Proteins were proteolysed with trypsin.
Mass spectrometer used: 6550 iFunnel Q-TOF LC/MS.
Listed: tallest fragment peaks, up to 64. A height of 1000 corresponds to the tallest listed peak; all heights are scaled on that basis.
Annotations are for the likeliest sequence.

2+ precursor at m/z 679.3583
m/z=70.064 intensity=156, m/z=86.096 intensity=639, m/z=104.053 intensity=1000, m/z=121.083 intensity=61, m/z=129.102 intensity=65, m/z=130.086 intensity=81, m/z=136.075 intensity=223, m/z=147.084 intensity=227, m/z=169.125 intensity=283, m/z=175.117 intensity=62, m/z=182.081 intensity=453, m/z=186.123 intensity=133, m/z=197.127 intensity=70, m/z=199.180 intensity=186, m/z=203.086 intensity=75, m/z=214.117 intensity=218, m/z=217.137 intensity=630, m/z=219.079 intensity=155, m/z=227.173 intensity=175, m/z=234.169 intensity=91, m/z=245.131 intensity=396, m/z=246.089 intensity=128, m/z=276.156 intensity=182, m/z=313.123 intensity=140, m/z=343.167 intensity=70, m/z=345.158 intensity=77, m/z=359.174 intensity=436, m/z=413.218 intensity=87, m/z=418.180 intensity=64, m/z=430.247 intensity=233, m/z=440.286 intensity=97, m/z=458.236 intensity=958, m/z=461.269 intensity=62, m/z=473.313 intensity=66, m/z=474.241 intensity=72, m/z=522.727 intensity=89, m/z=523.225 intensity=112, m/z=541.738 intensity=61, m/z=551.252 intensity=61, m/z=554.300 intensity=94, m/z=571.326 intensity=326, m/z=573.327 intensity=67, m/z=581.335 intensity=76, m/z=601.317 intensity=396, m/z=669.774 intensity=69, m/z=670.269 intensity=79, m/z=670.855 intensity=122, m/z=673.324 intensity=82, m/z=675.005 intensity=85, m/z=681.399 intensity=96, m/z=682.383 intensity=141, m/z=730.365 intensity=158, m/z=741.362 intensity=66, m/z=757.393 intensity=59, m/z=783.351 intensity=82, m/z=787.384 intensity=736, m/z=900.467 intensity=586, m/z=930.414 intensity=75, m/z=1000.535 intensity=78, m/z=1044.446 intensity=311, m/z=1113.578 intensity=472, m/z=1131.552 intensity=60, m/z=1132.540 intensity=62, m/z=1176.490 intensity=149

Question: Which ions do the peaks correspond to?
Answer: 70.06: Imm-P | 86.10: Imm-L/I | 104.05: Imm-M | 129.10: y1-H2O | 130.09: y1-NH3 | 186.12: int NV-CO | 214.12: int NV | 217.14: a2 | 245.13: b2 | 246.09: int MN | 276.16: y2 | 345.16: int MNV | 359.17: b3 | 554.30: b5-NH3 | 571.33: b5 | 601.32: y5 | 730.37: y6 | 757.39: b7 | 787.38: y7 | 900.47: y8 | 1113.58: y10

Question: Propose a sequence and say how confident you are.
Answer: IMNVLGEPIDEK, fairly high, 90%

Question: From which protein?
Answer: ATP synthase subunit beta (atpD, G4SWW9), residues 86 to 97.

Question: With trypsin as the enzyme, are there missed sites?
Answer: Missed sites: 0.